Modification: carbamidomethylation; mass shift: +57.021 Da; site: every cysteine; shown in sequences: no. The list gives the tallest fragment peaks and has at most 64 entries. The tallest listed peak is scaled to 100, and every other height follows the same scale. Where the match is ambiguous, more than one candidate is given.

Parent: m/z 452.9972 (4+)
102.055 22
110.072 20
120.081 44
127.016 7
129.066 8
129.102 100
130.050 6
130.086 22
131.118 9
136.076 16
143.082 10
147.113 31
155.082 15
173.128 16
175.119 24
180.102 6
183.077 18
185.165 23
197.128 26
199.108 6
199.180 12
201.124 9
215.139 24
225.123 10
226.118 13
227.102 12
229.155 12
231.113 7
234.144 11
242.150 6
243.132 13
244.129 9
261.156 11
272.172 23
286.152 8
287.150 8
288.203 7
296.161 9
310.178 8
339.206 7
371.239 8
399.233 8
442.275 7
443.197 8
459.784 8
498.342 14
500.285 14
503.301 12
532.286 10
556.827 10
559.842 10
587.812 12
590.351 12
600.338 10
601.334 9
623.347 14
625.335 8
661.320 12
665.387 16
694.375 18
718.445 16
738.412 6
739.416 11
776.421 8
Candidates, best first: {"EALM[Oxidation]TELSTVKDKLSK": "fairly confident"}
Mods: oxidation on M4
Formula: C77H137N19O28S
Monoisotopic mass: 1807.9601 Da
Intensity explained: 31%
Bonds covered: 7 of 15
Taxon: Homo sapiens
Observed mass: 1807.960 Da
Fragment ions:
102.055 22 a1
110.072 20 ?
120.081 44 ?
127.016 7 ?
129.066 8 ?
129.102 100 y1-H2O
130.050 6 ?
130.086 22 y1-NH3
131.118 9 ?
136.076 16 ?
143.082 10 ?
147.113 31 y1
155.082 15 ?
173.128 16 ?
175.119 24 ?
180.102 6 ?
183.077 18 b2-H2O
185.165 23 ?
197.128 26 ?
199.108 6 ?
199.180 12 ?
201.124 9 ?
215.139 24 ?
225.123 10 ?
226.118 13 ?
227.102 12 ?
229.155 12 ?
231.113 7 ?
234.144 11 y2
242.150 6 ?
243.132 13 ?
244.129 9 ?
261.156 11 ?
272.172 23 ?
286.152 8 ?
287.150 8 ?
288.203 7 ?
296.161 9 b3-H2O
310.178 8 ?
339.206 7 ?
371.239 8 ?
399.233 8 ?
442.275 7 ?
443.197 8 b4-H2O
459.784 8 y8²⁺
498.342 14 ?
500.285 14 ?
503.301 12 y9²⁺
532.286 10 ?
556.827 10 ?
559.842 10 y10²⁺
587.812 12 ?
590.351 12 y5
600.338 10 ?
601.334 9 ?
623.347 14 ?
625.335 8 ?
661.320 12 ?
665.387 16 ?
694.375 18 ?
718.445 16 y6
738.412 6 ?
739.416 11 ?
776.421 8 ?

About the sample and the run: The sample material stems from Homo sapiens. The sample: material: primary fibroblasts; treatment: interleukin 1-beta; extract: cytoplasmic fraction; method: Q Exactive, data-dependent, label-free. The protease used was trypsin. Which fragmentation method? HCD.